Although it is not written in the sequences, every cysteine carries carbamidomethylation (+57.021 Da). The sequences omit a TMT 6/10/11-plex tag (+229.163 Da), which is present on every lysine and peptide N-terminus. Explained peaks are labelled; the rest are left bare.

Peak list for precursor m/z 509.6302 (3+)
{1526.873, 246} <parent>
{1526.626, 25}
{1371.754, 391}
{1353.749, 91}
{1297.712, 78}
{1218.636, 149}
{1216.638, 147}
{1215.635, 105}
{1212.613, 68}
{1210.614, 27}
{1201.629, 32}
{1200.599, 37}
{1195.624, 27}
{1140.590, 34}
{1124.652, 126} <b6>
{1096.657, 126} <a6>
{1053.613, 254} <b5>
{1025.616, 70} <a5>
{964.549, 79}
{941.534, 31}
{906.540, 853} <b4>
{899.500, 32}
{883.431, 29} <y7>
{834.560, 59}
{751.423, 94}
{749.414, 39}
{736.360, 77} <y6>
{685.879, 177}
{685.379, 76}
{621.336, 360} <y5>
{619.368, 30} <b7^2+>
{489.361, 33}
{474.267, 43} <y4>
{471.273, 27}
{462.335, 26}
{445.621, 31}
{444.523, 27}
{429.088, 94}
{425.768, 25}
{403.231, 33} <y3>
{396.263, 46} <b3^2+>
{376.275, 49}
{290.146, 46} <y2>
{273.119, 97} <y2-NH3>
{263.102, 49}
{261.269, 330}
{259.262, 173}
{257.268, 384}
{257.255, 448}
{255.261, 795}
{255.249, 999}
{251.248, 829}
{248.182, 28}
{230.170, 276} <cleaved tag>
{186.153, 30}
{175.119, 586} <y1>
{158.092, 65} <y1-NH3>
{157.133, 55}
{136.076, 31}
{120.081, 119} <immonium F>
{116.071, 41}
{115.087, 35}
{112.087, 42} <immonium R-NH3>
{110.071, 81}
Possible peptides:
#1 GKFDFAIDR (confident, 99%)
Monoisotopic mass: 1525.8659 Da
Bonds covered: 7 of 8
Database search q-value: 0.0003
Source protein: 5-oxoprolinase, ATP-hydrolysing (A0A3Q2DXQ3)
Position in protein: 6-14

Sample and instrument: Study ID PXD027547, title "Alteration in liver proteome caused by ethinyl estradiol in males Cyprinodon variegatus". The origin of the sample is Cyprinodon variegatus. Recorded for this sample: run type: fraction series; material: liver; sex: male; TMT mix: 5 ethinyl estradiol 100 ng/L pools and 5 solvent control (DMSO) pools; time: 7 days exposure. Proteins were subjected to digestion with trypsin. Recorded on LTQ Orbitrap Elite.